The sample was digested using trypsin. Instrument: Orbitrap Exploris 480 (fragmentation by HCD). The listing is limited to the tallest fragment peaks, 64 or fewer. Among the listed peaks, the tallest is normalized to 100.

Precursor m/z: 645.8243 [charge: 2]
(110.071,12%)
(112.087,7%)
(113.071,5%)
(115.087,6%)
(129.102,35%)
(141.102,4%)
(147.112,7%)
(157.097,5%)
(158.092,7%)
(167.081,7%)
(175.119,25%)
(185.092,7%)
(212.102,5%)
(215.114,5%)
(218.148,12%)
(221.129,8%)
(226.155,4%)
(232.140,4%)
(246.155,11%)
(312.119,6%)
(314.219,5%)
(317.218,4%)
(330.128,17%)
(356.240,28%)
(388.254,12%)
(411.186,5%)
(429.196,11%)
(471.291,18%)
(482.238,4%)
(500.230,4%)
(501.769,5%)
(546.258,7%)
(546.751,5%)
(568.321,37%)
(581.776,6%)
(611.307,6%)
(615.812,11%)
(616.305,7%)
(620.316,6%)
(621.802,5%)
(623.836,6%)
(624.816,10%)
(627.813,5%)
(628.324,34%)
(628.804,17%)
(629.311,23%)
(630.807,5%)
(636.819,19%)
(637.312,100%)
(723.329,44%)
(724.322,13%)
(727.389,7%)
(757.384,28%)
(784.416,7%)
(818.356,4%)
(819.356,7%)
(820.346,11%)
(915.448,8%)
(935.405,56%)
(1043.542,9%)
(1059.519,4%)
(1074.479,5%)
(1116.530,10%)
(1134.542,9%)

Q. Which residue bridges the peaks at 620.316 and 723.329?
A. The two peaks differ by 103.013; this matches cysteine (C), residue mass 103.009.

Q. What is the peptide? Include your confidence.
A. KARPDCIMGSGR
Assignment confidence: very strong, 99%

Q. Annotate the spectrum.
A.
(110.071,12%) unknown
(112.087,7%) imm. R-NH3
(113.071,5%) unknown
(115.087,6%) unknown
(129.102,35%) unknown
(141.102,4%) unknown
(147.112,7%) unknown
(157.097,5%) unknown
(158.092,7%) y1-NH3
(167.081,7%) unknown
(175.119,25%) y1
(185.092,7%) unknown
(212.102,5%) unknown
(215.114,5%) y2-NH3
(218.148,12%) unknown
(221.129,8%) unknown
(226.155,4%) unknown
(232.140,4%) y2
(246.155,11%) unknown
(312.119,6%) unknown
(314.219,5%) unknown
(317.218,4%) unknown
(330.128,17%) unknown
(356.240,28%) b3
(388.254,12%) unknown
(411.186,5%) unknown
(429.196,11%) unknown
(471.291,18%) unknown
(482.238,4%) unknown
(500.230,4%) unknown
(501.769,5%) unknown
(546.258,7%) y10^2
(546.751,5%) unknown
(568.321,37%) b5
(581.776,6%) y11^2
(611.307,6%) unknown
(615.812,11%) unknown
(616.305,7%) unknown
(620.316,6%) y6
(621.802,5%) unknown
(623.836,6%) unknown
(624.816,10%) unknown
(627.813,5%) unknown
(628.324,34%) unknown
(628.804,17%) unknown
(629.311,23%) unknown
(630.807,5%) unknown
(636.819,19%) precursor-H2O^2
(637.312,100%) precursor-NH3^2
(723.329,44%) y7
(724.322,13%) unknown
(727.389,7%) unknown
(757.384,28%) unknown
(784.416,7%) b7
(818.356,4%) unknown
(819.356,7%) unknown
(820.346,11%) y8-H2O
(915.448,8%) b8
(935.405,56%) y9
(1043.542,9%) unknown
(1059.519,4%) b10
(1074.479,5%) y10-NH3
(1116.530,10%) b11
(1134.542,9%) unknown

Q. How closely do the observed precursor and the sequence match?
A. Error in ppm: +0.6 (calculated m/z 645.8239).

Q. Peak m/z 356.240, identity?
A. The peak at m/z 356.240 is b3: the first 3 residues (KAR), charge 1+.